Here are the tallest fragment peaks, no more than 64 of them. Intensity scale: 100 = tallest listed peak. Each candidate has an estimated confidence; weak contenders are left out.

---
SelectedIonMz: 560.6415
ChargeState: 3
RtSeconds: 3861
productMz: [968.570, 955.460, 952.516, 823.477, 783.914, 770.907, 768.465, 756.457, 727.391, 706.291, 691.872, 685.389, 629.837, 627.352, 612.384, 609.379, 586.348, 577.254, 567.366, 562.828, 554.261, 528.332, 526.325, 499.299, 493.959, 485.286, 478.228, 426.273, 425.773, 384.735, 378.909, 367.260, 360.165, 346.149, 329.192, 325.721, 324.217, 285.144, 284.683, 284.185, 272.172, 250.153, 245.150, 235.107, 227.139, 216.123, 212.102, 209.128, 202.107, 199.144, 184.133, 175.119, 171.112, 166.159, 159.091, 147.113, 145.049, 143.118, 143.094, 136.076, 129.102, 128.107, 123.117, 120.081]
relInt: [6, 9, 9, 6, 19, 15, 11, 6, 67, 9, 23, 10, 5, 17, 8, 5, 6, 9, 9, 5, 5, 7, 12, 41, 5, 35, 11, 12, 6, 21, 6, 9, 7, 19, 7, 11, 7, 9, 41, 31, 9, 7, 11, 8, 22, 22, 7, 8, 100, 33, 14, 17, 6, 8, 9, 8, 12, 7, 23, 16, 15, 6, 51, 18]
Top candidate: [Delta:H(2)C(2)]-LSAEERDQLLPNLR (prob. 65%); or something else (prob. 35%)
Peak assignments:
* 175.119 = y1
* 499.299 = y4
* 250.153 = y4^2
* 612.384 = y5
* 562.828 = y9^2
* 627.352 = y10^2
* 691.872 = y11^2
* 727.391 = y12^2
* 770.907 = y13^2
* 227.139 = b2
* 478.228 = b8^2
* 209.128 = b2-18
* 199.144 = a2

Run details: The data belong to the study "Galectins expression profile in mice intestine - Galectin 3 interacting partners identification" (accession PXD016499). The sample derives from Mus musculus. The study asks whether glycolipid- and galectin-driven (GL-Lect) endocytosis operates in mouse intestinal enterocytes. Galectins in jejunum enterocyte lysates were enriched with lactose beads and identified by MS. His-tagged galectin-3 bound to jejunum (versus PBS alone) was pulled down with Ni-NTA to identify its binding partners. Recorded for this sample: strain: C57BL/6; material: jejunum enterocytes. Digestion enzyme: trypsin. The fragmentation method was HCD.